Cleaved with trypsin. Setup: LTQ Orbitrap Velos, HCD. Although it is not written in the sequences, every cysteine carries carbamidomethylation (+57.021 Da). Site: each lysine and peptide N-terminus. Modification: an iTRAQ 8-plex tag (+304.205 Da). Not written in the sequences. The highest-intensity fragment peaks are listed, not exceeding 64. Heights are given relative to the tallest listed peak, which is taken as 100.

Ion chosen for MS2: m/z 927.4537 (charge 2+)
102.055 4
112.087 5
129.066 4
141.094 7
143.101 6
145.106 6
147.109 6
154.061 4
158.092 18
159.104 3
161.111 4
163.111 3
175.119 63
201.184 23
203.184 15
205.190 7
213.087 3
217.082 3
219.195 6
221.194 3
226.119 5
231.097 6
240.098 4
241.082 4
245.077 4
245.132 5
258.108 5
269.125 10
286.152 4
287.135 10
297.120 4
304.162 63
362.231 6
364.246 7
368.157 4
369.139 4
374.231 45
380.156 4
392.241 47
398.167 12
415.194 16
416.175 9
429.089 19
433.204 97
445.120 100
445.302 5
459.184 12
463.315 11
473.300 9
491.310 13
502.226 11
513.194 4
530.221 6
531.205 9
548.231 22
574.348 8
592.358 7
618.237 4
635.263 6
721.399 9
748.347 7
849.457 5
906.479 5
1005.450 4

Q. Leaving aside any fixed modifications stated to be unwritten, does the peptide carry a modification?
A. Yes - deamidation on N11.

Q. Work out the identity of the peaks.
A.
| m/z | ion |
|---|---|
| 175.119 | y1 |
| 304.162 | y2 |
| 433.204 | y3 |
| 548.231 | y4 |
| 635.263 | y5 |
| 748.347 | y6 |
| 1005.450 | y9 |
| 392.241 | b1 |
| 491.310 | b2 |
| 592.358 | b3 |
| 721.399 | b4 |
| 849.457 | b5 |
| 906.479 | b6 |
| 158.092 | y1-NH3 |
| 286.152 | y2-H2O |
| 287.135 | y2-NH3 |
| 415.194 | y3-H2O |
| 416.175 | y3-NH3 |
| 530.221 | y4-H2O |
| 531.205 | y4-NH3 |
| 618.237 | y5-NH3 |
| 473.300 | b2-H2O |
| 574.348 | b3-H2O |
| 364.246 | a1 |
| 463.315 | a2 |
| 129.066 | int. GA |
| 213.087 | int. TE-H2O |
| 217.082 | int. N[Deamidated]E-CO |
| 231.097 | int. TE |
| 240.098 | int. EQ-H2O |
| 245.077 | int. N[Deamidated]E |
| 258.108 | int. EQ |
| 102.055 | E immonium |
| 112.087 | R-NH3 immonium |

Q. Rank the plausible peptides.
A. SVTEQGAELSN[Deamidated]EER (0.99)

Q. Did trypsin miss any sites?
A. None were missed.

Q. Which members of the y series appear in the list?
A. y1, y2, y3, y4, y5, y6 and y9.